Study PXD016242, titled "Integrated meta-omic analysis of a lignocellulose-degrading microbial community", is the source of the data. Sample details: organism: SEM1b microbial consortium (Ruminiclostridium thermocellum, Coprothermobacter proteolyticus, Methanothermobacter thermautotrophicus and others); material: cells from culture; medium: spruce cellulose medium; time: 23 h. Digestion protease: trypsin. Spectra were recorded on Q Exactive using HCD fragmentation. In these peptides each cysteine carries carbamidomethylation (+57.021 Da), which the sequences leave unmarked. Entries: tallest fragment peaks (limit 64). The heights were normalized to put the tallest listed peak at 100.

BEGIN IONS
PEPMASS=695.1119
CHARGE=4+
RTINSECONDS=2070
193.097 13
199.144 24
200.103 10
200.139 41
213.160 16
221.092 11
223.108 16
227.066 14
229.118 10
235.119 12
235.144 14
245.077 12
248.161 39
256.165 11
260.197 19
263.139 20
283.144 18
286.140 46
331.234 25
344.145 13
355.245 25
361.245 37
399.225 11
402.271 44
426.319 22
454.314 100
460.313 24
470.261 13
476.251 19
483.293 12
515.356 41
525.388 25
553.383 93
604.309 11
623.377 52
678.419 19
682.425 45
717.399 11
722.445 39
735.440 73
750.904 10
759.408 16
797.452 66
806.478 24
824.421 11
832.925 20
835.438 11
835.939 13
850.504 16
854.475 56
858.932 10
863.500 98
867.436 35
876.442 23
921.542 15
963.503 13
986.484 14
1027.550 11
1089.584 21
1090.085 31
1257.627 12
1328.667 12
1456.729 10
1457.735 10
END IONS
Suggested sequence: RVVVVEDGPTLTHGGM[Oxidation]SYGAGYIAAIK
Confidence in the match: firm
Also possible: -
Elemental formula: C123H197N33O38S
Theoretical neutral mass: 2776.4218 Da
Precursor error: -1.2 ppm
Cleavages seen: 17 of 26
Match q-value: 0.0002
From protein: CobW/HypB/UreG nucleotide-binding domain-containing protein (COPRO5265_1089, B5Y9F3)
Species: Coprothermobacter proteolyticus
Stretches of unproven order: R1-V3, P9-G15, I26-K27
Peaks accounted for:
- y2, 260.20
- y3, 331.23
- y4, 402.27
- y5, 515.36
- y6, 678.42
- y7, 735.44
- y8, 806.48
- y9, 863.50
- b3, 355.25
- b4, 454.31
- b5, 553.38
- b6, 682.43
- b7, 797.45
- b8, 854.48
- b15^2, 759.41
- b16^2, 832.93
- b17^2, 876.44
- b19^2, 986.48
- b17-H2O^2, 867.44
- a4, 426.32
- a5, 525.39
- YG-CO internal, 193.10
- VV internal, 199.14
- YG internal, 221.09
- ED-H2O internal, 227.07
- VE internal, 229.12
- ED internal, 245.08
- IAA internal, 256.17
- VED internal, 344.15
Probably co-isolated: GQVLAKPGSIKPHTYFEAQVYVLTK [z=4] - y2 248.16, y3 361.25, y4 460.31, y5 623.38, y6 722.45, y7 850.50, y8 921.54